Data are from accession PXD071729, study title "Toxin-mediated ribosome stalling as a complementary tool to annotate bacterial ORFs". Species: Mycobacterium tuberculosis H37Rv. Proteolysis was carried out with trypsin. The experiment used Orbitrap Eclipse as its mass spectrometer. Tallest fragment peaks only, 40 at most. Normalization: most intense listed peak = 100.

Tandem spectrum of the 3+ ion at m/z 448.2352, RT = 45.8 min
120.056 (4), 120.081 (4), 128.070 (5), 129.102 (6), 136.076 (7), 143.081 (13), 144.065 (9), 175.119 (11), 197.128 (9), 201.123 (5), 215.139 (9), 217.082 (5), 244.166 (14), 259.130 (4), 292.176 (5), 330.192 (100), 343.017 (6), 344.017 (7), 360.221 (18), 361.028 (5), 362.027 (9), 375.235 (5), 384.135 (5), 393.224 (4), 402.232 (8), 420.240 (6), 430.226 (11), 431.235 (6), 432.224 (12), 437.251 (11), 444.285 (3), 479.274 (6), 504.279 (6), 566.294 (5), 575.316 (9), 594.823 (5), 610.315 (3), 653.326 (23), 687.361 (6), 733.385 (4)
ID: RPPAGMSAAELSR
Match probability: 90%
Formula: C55H95N19O18S
Mass error: +1.1 ppm
Share of listed intensity explained: 11%
Bonds covered: 6 of 12
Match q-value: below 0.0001
Protein match: ESX-3 secretion system protein EccC3 (eccC3, P9WNA9)
Residues: 1177-1189
Precursor neutral mass: 1341.684 Da
Fragment annotation: 175.119 is y1 | 375.235 is y3 | 479.274 is b5 | 504.279 is y4 | 575.316 is y5 | 610.315 is b6 | 733.385 is y7